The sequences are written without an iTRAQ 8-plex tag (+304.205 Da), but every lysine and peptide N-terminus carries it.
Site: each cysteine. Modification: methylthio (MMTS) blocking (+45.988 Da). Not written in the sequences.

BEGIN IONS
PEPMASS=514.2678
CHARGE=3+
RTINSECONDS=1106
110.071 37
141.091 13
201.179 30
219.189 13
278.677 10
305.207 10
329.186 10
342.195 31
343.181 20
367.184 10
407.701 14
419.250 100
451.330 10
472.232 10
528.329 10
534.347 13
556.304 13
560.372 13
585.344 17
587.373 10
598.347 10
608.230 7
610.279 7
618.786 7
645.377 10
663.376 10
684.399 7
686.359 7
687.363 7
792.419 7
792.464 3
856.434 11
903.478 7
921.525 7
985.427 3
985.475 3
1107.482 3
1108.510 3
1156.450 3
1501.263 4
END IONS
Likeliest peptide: NHEEEM[Oxidation]K
Estimated confidence: 98%
Could also be: none in contention
Chemical formula: C50[13C]14H105N17[15N]2O22S; Intensity explained: 44%; Observed mass: 1539.782 Da; Order not shown by the fragments: M6-K7
Peak assignments:
imm H 110.071
b3++ 343.181
b4++ 407.701
b1+ 419.250
b5++ 472.232
a2+ 528.329
b2+ 556.304
y2+ 598.347
y4+ 856.434
y5+ 985.475

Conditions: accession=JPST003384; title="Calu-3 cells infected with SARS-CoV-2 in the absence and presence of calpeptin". organism=Homo sapiens. Sample details: strain: Calu-3; material: cells. Enzyme: trypsin. Mass spectrometer: TripleTOF 5600.